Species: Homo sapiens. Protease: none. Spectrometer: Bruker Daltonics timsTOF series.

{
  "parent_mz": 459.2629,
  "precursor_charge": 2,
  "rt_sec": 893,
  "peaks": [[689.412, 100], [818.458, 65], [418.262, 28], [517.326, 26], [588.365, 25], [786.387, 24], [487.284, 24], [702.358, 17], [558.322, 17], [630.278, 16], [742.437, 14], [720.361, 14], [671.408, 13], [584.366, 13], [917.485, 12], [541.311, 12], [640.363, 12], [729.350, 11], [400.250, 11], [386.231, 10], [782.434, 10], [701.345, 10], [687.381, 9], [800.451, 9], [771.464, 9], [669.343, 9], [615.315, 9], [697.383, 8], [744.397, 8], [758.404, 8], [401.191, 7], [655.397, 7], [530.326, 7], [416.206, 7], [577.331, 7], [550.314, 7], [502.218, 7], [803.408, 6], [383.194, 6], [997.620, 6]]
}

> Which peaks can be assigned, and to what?
y4: 418.262
y5 +V: 517.326
y6 +A: 588.365
y7 +T: 689.412
y8 +E: 818.458
b4: 401.191
y4-H2O: 400.250
y7-H2O: 671.408
y8-H2O: 800.451
b4-H2O: 383.194
b7-H2O: 697.383
int(AVKS): 386.231

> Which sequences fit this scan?
1. VETAVKSAL | 0.99